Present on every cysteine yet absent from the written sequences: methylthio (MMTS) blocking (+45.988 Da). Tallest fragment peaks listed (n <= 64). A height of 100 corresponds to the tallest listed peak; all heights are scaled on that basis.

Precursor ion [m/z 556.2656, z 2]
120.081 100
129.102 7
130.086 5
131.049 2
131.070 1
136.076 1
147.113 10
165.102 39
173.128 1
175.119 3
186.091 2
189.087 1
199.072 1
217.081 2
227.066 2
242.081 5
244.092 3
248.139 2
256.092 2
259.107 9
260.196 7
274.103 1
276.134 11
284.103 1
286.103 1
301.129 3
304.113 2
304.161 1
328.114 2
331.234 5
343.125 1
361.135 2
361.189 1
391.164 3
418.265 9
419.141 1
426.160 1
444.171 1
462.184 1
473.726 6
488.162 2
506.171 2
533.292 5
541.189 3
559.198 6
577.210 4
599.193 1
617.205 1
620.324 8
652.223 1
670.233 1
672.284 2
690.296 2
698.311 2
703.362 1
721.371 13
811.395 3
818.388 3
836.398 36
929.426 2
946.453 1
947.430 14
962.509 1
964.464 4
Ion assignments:
| m/z | ion |
|---|---|
| 120.08 | imm(F) |
| 836.40 | y8 |
| 947.43 | y9-17 |
| 721.37 | y7 |
| 276.13 | b2 |
| 147.11 | y1 |
| 418.27 | y4 |
| 259.11 | b2-17 |
| 620.32 | y6 |
| 129.10 | y1-18 |
| 260.20 | y2 |
| 473.73 | y9-18^2 |
| 331.23 | y3 |
| 130.09 | y1-17 |
| 533.29 | y5 |
| 964.46 | y9 |
| 818.39 | y8-18 |
| 244.09 | internal QD |
| 391.16 | b3 |
| 217.08 | internal DT |
| 248.14 | a2 |
| 256.09 | internal DSA-18 |
| 304.11 | internal DTS |
| 361.14 | internal SDSA |
| 703.36 | y7-18 |
| 274.10 | internal DSA |
| 189.09 | internal TS |
| 361.19 | y7^2 |
| 286.10 | internal DTS-18 |
| 946.45 | y9-18 |
| 419.14 | internal DTSD |
| 199.07 | internal DT-18 |
Leading candidate: FQDTSDSALK
How sure: near certain
Formula: C47H74N12O19 | Calculated mass: 1110.5193 Da | Mass error: -2.4 ppm | Explained intensity: 73% | Bond coverage: 9 of 9 | Stretches of unproven order: none

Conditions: The sample was sourced from Marchantia polymorpha. The peptides result from digestion with trypsin. The peptide ions were fragmented by HCD; the mass spectrometer was Orbitrap Exploris 480.